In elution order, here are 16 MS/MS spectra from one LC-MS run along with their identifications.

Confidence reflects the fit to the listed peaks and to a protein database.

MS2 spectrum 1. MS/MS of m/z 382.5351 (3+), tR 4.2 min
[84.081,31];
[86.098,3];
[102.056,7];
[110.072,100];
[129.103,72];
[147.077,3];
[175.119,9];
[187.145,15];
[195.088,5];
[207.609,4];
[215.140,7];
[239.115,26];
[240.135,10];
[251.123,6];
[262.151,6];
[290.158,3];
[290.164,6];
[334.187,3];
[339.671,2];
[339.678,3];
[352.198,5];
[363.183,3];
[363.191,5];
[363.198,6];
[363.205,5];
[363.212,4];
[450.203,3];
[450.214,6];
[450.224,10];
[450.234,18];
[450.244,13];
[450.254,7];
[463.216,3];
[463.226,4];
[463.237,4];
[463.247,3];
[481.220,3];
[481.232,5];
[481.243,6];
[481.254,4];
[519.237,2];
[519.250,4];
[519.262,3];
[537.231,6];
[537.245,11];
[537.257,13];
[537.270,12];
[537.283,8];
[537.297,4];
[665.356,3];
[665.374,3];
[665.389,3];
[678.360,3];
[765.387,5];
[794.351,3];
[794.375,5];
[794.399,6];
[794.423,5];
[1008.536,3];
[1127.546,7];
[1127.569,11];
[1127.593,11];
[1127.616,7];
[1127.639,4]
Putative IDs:
- HTIEKSSTSR (near certain, 99%)
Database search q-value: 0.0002 | Species: Homo sapiens
Assignments: 84.081 imm(K-NH3), 86.098 imm(L/I), 102.056 imm(E), 110.072 imm(H), 175.119 y1, 239.115 b2, 262.151 y2, 334.187 b3-H2O, 339.678 b6-H2O^2+, 352.198 b3, 363.198 y3, 450.234 y4, 463.226 b4-H2O, 481.243 b4, 519.250 y5-H2O, 537.257 y5, 665.356 y6, 678.360 b6-H2O, 765.387 b7-H2O, 794.399 y7, 1008.536 y9

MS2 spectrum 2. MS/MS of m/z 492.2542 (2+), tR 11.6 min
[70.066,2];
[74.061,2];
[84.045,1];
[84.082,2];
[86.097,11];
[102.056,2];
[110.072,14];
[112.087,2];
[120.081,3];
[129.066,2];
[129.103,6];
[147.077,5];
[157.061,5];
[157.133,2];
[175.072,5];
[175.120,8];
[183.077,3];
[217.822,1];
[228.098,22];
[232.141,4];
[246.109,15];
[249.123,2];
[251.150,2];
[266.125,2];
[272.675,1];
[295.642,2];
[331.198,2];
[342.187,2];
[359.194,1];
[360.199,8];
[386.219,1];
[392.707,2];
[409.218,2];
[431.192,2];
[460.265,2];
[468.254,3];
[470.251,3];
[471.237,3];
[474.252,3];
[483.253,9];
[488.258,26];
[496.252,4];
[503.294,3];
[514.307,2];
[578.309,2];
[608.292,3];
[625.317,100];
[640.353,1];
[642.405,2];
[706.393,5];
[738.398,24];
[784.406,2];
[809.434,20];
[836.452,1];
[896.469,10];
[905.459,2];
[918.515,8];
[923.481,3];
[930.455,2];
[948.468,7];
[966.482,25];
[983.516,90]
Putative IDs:
- SSAIHQQGR (near certain, 99%)
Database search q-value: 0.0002 | Species: Homo sapiens
Assignments: 84.045 imm(Q-NH3), 86.097 imm(L/I), 110.072 imm(H), 112.087 imm(R-NH3), 147.077 a2, 157.061 b2-H2O, 175.072 b2, 175.120 y1, 228.098 b3-H2O, 232.141 y2, 246.109 b3, 251.150 internal-IH, 266.125 internal-HQ, 331.198 a4, 342.187 y3-H2O, 359.194 b4, 360.199 y3, 409.218 internal-SAIH, 468.254 a5, 471.237 y4-NH3, 483.253 p-H2O^2+, 488.258 y4, 496.252 b5, 608.292 y5-NH3, 625.317 y5, 738.398 y6, 809.434 y7, 896.469 y8

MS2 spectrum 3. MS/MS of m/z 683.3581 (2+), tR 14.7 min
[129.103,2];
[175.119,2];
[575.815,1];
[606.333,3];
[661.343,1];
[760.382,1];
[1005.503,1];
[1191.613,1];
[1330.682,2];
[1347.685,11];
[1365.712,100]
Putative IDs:
- NTKTISDSTSRR (very likely, 90%)
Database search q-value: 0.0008 | Species: Homo sapiens
Assignments: 175.119 y1, 575.815 y10^2+, 606.333 y5, 760.382 b7, 1005.503 y9-NH3, 1191.613 b11, 1365.712 p

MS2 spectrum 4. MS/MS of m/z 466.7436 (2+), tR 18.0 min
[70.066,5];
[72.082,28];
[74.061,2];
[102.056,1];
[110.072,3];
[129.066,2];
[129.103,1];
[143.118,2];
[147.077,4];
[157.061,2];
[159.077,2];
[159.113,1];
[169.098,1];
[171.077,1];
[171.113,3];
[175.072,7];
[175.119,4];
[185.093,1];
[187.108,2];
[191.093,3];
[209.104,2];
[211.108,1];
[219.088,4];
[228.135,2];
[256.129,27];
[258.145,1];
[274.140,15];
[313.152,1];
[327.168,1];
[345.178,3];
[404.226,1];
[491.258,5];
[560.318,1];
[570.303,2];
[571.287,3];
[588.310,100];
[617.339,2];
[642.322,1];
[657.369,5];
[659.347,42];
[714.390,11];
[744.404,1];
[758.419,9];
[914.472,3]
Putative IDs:
- SSVAPSQTR (near certain, 99%)
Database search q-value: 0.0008 | Species: Homo sapiens
Assignments: 70.066 imm(P), 72.082 imm(V), 74.061 imm(T), 143.118 internal-VA-CO, 147.077 a2, 157.061 b2-H2O, 159.113 internal-SV-CO, 169.098 internal-AP, 171.113 internal-VA, 175.072 b2, 175.119 y1, 185.093 internal-PS, 187.108 internal-SV, 256.129 b3-H2O, 258.145 internal-SVA, 274.140 b3, 313.152 internal-PSQ, 327.168 b4-H2O, 345.178 b4, 404.226 y3, 491.258 y4, 570.303 y5-H2O, 571.287 y5-NH3, 588.310 y5, 642.322 y6-NH3, 659.347 y6, 758.419 y7

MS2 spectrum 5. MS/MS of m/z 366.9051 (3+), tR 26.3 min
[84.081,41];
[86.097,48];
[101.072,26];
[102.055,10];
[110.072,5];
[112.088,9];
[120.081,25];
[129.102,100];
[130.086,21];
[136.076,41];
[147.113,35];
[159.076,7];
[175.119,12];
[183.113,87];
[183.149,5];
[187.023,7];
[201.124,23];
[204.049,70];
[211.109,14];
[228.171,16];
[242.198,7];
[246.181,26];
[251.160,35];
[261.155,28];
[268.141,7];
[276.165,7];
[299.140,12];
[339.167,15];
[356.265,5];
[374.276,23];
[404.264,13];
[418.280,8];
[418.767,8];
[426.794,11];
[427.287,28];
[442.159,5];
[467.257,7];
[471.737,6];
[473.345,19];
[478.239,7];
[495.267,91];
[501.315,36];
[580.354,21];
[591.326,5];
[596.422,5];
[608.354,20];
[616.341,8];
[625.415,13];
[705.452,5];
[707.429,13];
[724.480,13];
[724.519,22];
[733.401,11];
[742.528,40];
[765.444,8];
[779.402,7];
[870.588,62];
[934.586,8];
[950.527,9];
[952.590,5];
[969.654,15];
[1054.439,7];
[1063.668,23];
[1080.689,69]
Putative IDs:
- EVQRIVKVK (near certain, 99%)
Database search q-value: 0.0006 | Species: Homo sapiens
Assignments: 84.081 imm(K-NH3), 86.097 imm(L/I), 101.072 imm(Q), 102.055 a1, 112.088 imm(R-NH3), 129.102 y1-H2O, 130.086 y1-NH3, 147.113 y1, 201.124 a2, 211.109 b2-H2O, 228.171 y2-H2O, 246.181 y2, 339.167 b3-H2O, 356.265 y3-H2O, 374.276 y3, 427.287 y7-NH3^2+, 473.345 y4, 495.267 b4-H2O, 608.354 b5-H2O, 742.528 y6, 870.588 y7, 934.586 b8-H2O, 952.590 b8, 969.654 y8
Probably mixed in: SAYYDPKTR (3+, m/z 367.52): 159.076 b2, 175.119 y1, 276.165 y2, 404.264 y3, 501.315 y4, 616.341 y5, 779.402 y6

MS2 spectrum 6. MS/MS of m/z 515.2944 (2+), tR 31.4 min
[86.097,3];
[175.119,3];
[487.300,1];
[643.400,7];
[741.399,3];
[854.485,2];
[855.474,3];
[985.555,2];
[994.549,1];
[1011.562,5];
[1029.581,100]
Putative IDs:
- GTIDRIAQR (very likely, 90%)
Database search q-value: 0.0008 | Species: Homo sapiens
Assignments: 86.097 imm(L/I), 175.119 y1, 487.300 y4, 643.400 y5, 741.399 y6-NH3, 854.485 y7-NH3, 855.474 b8, 1029.581 p

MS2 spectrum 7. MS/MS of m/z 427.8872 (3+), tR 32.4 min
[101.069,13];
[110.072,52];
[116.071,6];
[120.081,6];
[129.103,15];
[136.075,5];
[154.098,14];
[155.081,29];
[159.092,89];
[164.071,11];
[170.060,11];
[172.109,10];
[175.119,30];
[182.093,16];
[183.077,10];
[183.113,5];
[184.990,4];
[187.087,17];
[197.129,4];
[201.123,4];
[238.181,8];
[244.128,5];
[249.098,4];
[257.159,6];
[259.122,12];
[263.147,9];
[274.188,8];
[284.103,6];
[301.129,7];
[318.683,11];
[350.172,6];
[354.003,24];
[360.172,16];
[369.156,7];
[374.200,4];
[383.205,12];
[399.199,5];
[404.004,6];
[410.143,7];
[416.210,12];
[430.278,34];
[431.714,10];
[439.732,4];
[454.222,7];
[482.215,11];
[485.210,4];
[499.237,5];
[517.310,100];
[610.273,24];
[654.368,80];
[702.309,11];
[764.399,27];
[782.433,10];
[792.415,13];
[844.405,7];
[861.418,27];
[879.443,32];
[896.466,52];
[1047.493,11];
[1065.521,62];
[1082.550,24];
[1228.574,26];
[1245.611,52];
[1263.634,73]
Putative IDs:
- QAWNQHSGVVR (near certain, 99%)
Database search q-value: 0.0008 | Species: Homo sapiens
Assignments: 101.069 a1, 110.072 imm(H), 159.092 imm(W), 172.109 a2, 175.119 y1, 182.093 b2-H2O, 183.077 b2-NH3, 244.128 internal-SGV, 257.159 y2-NH3, 274.188 y2, 301.129 internal-WN, 318.683 y6-H2O^2+, 369.156 b3-NH3, 383.205 y7-NH3^2+, 430.278 y4, 439.732 y8-H2O^2+, 482.215 b4-H2O, 517.310 y5, 610.273 b5-H2O, 654.368 y6, 782.433 y7, 879.443 y8-NH3, 896.466 y8, 1065.521 y9-NH3, 1082.550 y9

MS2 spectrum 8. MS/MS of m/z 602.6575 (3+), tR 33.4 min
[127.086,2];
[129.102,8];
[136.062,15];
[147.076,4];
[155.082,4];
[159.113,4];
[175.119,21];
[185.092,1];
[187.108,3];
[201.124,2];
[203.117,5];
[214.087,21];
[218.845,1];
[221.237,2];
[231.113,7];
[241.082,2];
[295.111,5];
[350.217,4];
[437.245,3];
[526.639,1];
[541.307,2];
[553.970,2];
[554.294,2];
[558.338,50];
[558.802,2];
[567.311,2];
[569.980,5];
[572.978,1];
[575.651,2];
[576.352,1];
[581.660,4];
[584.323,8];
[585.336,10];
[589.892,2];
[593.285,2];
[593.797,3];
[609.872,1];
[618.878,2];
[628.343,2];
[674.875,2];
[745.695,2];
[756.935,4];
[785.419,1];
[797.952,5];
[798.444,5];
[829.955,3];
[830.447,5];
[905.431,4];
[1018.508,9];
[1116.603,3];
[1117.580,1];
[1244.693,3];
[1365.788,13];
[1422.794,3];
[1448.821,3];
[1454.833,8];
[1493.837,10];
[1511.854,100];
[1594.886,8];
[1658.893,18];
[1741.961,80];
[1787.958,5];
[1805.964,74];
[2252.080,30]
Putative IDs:
- FM(ox)GPLKKDRIAKEEGA (very likely, 90%)
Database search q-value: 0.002 | Species: Homo sapiens
Assignments: 147.076 y2, 231.113 b2-CH4SO, 295.111 b2, 437.245 y8^2+, 558.802 y10^2+, 797.952 y15-CH4SO^2+, 829.955 y15^2+, 830.447 b14^2+, 1116.603 y10, 1244.693 y11, 1454.833 y13, 1493.837 y14-H2O, 1511.854 y14, 1594.886 y15-CH4SO, 1658.893 y15, 1805.964 p

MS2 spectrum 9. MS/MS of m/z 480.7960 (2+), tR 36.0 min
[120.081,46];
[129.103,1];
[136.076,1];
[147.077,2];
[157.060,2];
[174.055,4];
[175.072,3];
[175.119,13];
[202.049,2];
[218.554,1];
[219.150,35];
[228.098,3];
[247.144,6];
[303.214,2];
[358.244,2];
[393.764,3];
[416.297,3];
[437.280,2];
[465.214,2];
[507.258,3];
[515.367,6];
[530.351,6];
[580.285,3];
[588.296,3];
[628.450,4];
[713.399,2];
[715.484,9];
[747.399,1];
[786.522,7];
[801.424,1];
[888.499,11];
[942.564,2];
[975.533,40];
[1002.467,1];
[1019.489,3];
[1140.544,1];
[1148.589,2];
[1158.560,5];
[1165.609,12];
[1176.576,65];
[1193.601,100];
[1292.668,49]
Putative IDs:
- SSASLVLKR (very likely, 90%)
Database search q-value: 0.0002 | Species: Homo sapiens
Assignments: 147.077 a2, 157.060 b2-H2O, 175.072 b2, 175.119 y1, 228.098 b3-H2O, 303.214 y2, 358.244 y6^2+, 393.764 y7^2+, 416.297 y3, 437.280 y8^2+, 515.367 y4, 628.450 y5, 715.484 y6, 786.522 y7

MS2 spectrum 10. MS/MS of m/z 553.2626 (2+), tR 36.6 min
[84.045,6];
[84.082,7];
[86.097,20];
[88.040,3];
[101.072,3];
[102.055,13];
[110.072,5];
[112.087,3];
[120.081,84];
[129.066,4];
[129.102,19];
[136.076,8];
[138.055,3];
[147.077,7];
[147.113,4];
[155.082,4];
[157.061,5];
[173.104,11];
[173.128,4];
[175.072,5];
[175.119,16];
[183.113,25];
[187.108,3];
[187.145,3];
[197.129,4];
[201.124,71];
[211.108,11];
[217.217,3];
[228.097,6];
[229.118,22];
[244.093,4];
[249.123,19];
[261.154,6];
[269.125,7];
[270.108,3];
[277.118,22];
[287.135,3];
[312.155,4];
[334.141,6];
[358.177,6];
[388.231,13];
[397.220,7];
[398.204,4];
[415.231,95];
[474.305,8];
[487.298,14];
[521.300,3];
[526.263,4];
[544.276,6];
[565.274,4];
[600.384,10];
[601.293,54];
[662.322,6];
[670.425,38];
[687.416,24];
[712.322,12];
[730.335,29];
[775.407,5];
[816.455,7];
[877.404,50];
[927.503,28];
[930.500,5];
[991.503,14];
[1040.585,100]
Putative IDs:
- EVFEGEPGNK (near certain, 99%)
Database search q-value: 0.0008 | Species: Homo sapiens
Assignments: 84.045 imm(E-H2O), 84.082 imm(K-NH3), 102.055 a1, 120.081 imm(F), 129.102 y1-H2O, 147.113 y1, 155.082 internal-PG, 201.124 a2, 211.108 b2-H2O, 229.118 b2, 249.123 internal-FE-CO, 261.154 y2, 269.125 internal-PGN, 277.118 internal-FE, 334.141 internal-FEG, 358.177 b3-H2O, 397.220 y4-H2O, 398.204 y4-NH3, 415.231 y4, 526.263 y5-H2O, 544.276 y5, 601.293 y6, 712.322 y7-H2O, 730.335 y7, 877.404 y8

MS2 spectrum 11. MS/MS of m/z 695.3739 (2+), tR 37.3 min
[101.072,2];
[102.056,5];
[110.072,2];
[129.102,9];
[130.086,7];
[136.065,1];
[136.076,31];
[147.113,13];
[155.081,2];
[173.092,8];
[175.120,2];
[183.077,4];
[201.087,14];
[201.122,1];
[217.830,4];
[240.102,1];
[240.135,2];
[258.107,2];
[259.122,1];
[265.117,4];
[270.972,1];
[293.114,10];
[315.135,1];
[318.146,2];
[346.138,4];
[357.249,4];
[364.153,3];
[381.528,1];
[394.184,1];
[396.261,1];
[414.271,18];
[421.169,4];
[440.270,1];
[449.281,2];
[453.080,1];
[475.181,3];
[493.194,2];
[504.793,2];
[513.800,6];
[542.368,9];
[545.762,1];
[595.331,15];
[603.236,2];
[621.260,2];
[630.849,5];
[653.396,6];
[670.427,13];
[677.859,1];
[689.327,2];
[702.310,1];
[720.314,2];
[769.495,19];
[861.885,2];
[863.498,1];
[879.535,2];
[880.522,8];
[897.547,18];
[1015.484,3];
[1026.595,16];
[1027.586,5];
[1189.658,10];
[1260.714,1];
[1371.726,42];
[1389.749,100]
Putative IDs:
- EAYEQVQKGPLK (near certain, 99%)
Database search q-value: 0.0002 | Species: Homo sapiens
Assignments: 101.072 imm(Q), 102.056 a1, 129.102 y1-H2O, 130.086 y1-NH3, 136.076 imm(Y), 147.113 y1, 155.081 internal-GP, 173.092 a2, 183.077 b2-H2O, 201.087 b2, 258.107 internal-EQ, 265.117 internal-YE-CO, 293.114 internal-YE, 346.138 b3-H2O, 357.249 y3, 364.153 b3, 396.261 y4-H2O, 414.271 y4, 421.169 internal-YEQ, 449.281 y8^2+, 475.181 b4-H2O, 493.194 b4, 504.793 y9-H2O^2+, 513.800 y9^2+, 542.368 y5, 595.331 y10^2+, 603.236 b5-H2O, 621.260 b5, 630.849 y11^2+, 653.396 y6-NH3, 670.427 y6, 702.310 b6-H2O, 720.314 b6, 769.495 y7, 880.522 y8-NH3, 897.547 y8, 1015.484 b9-H2O, 1026.595 y9, 1189.658 y10, 1260.714 y11

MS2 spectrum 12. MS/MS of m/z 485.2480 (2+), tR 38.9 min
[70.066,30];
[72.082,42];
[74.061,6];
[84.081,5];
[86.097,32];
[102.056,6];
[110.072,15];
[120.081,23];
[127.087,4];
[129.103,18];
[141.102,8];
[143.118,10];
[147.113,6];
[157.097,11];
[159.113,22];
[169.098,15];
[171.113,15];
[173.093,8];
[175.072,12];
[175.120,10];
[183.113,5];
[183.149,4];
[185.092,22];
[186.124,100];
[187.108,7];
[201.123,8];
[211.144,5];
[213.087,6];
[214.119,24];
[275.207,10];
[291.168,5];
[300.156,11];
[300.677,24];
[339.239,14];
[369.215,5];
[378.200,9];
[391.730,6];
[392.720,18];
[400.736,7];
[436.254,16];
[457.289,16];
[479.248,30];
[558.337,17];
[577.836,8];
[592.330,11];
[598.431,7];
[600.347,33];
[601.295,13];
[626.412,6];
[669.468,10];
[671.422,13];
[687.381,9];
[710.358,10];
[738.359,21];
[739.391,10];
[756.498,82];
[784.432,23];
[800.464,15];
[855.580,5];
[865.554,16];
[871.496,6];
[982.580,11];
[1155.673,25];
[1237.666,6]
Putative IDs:
- ETFITSSGK (very likely, 90%)
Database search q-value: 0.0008 | Species: Homo sapiens
Assignments: 74.061 imm(T), 84.081 imm(K-NH3), 86.097 imm(L/I), 102.056 a1, 120.081 imm(F), 129.103 y1-H2O, 147.113 y1, 186.124 y2-H2O, 187.108 y2-NH3, 213.087 b2-H2O, 291.168 y3, 378.200 y4, 479.248 y5, 592.330 y6

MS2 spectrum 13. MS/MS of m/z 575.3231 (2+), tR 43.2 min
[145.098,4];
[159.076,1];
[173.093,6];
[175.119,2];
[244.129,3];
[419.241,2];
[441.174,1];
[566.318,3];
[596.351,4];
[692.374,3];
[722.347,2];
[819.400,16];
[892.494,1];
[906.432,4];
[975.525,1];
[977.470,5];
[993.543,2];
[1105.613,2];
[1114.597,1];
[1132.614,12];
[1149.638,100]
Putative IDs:
- RTFSSIPVSR (very likely, 90%)
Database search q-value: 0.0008 | Species: Homo sapiens
Assignments: 175.119 y1, 566.318 p-H2O^2+, 692.374 b6, 892.494 y8, 975.525 b9, 993.543 y9, 1149.638 p

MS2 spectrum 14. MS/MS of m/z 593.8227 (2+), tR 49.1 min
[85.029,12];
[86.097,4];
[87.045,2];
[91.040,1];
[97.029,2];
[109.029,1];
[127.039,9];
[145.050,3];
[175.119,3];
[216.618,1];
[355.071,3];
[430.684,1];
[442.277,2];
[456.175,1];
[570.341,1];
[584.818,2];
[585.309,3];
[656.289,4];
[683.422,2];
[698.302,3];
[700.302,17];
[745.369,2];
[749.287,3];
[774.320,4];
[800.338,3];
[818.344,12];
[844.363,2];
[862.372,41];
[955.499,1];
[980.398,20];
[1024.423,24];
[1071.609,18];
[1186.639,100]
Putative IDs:
- DTMRLQPIGR (very likely, 90%)
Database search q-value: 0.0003 | Species: Homo sapiens
Assignments: 86.097 imm(L/I), 175.119 y1, 442.277 y4, 570.341 y5, 584.818 p-H2O^2+, 585.309 p-NH3^2+, 683.422 y6, 745.369 b6, 955.499 b8, 1071.609 y9, 1186.639 p

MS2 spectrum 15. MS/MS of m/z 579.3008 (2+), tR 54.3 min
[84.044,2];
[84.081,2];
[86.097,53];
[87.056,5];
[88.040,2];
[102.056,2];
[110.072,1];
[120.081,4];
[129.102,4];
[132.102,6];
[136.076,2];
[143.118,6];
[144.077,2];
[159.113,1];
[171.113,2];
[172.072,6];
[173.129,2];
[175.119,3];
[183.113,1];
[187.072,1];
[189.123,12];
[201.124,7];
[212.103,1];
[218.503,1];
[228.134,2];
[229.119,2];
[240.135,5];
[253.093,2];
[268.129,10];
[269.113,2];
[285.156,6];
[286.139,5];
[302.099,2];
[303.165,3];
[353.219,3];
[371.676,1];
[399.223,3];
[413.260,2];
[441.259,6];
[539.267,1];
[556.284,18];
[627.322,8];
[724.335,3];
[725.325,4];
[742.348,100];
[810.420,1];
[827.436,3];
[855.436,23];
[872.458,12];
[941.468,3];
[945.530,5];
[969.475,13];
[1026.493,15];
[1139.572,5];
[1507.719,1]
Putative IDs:
- RQGVDADINGL (near certain, 99%)
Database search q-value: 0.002 | Species: Homo sapiens
Assignments: 84.044 imm(Q-NH3), 86.097 imm(L/I), 87.056 imm(N), 88.040 imm(D), 132.102 y1, 144.077 internal-NG-CO, 171.113 y2-H2O, 172.072 internal-NG, 187.072 internal-DA, 189.123 y2, 201.124 internal-DI-CO, 228.134 internal-IN, 229.119 internal-DI, 285.156 y3-H2O, 286.139 y3-NH3, 302.099 internal-DAD, 303.165 y3, 371.676 b7^2+, 399.223 y4-NH3, 413.260 a4, 441.259 b4, 556.284 b5, 627.322 b6, 724.335 b7-H2O, 725.325 b7-NH3, 742.348 b7, 827.436 a8, 855.436 b8, 969.475 b9, 1026.493 b10

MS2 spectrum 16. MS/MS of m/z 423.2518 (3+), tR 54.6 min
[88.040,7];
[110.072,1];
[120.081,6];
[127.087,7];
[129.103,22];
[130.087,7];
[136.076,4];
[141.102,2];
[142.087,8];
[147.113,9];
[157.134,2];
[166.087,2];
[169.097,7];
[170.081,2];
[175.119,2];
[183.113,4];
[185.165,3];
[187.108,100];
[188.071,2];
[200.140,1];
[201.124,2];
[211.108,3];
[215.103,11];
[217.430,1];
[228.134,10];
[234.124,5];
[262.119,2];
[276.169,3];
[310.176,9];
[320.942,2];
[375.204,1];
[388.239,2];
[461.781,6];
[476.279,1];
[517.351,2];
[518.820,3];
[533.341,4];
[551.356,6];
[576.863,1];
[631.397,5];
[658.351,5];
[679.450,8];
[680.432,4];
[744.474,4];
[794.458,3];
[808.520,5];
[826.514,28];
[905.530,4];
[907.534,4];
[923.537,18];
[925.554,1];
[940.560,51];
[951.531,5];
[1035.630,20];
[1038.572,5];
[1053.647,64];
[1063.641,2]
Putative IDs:
- DVINFKKIYK (near certain, 99%)
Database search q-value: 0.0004 | Species: Homo sapiens
Assignments: 88.040 a1, 120.081 imm(F), 129.103 y1-H2O, 130.087 y1-NH3, 136.076 imm(Y), 147.113 y1, 187.108 a2, 200.140 internal-IN-CO, 215.103 b2, 228.134 internal-IN, 234.124 internal-NF-CO, 262.119 internal-NF, 276.169 internal-FK, 310.176 y2, 375.204 internal-INF, 517.351 internal-FKKI, 533.341 y4-H2O, 551.356 y4, 576.863 y9^2+, 679.450 y5, 826.514 y6, 923.537 y7-NH3, 940.560 y7, 1053.647 y8

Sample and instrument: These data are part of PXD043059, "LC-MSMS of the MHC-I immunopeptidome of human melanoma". The specimen is from Homo sapiens. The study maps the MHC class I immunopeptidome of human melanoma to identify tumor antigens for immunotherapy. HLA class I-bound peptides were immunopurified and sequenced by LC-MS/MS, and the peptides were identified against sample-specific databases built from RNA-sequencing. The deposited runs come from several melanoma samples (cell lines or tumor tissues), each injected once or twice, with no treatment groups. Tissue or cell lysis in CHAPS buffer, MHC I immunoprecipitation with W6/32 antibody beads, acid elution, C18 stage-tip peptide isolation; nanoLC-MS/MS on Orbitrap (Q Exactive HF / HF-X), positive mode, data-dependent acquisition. The sample: extract: MHC class I immunoprecipitated peptides. Digestion protocol: none (no protease).